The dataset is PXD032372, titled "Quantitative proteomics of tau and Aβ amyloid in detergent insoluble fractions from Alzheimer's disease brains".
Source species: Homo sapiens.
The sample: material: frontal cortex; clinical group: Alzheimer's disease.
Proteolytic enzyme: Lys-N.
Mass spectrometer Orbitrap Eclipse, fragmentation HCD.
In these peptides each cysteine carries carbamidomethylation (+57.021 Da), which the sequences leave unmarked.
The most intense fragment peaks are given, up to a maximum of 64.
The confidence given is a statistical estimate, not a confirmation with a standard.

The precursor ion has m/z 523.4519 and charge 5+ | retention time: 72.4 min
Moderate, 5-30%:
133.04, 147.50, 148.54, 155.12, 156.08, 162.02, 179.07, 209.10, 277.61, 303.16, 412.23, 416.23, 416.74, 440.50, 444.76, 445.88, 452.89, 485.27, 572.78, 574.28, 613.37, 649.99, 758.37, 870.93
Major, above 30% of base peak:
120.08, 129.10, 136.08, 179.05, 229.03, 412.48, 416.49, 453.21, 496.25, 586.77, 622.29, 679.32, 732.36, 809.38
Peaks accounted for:
y(1): 179.05
b(4): 574.28
b(9)^2+: 586.77
b(10)^2+: 622.29
b(11)^3+: 452.89
b(15)^2+: 870.93
int. HSVE: 453.21
imm(F): 120.08
imm(C(cam)): 133.04
Leading candidate: KRCEAFGWHAIIVDGHSVEELC
How sure: 90%
Modifications: only the fixed ones | Chemical formula: C114H173N33O34S2 | Mass error: -1.3 ppm | Share of listed intensity explained: 30% | Bond coverage: 6 of 21 | From protein: Transketolase (TKT, P29401) | Observed mass: 2612.223 Da